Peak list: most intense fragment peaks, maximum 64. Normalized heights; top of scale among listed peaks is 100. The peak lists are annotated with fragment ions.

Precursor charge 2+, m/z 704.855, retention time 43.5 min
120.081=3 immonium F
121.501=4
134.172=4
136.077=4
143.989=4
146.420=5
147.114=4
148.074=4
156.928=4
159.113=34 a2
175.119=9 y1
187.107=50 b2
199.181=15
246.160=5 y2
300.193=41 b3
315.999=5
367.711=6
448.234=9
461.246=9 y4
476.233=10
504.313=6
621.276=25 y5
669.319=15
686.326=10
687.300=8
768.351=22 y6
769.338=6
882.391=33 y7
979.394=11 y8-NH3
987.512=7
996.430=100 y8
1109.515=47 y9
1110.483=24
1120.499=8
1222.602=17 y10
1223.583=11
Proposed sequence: SVLINNFC(cam)TNAR [very high]
Mods: carbamidomethylation on C8
Calculated monoisotopic mass: 1407.6929 Da
Cleavages seen: 9 of 11

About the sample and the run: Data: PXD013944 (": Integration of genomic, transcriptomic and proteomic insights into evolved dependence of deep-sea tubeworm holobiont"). Conditions of this sample: organism: Paraescarpia echinospica with endosymbiont; material: trophosome; setting: deep-sea cold seep. Proteolytic enzyme: trypsin. The spectra were recorded on LTQ Orbitrap.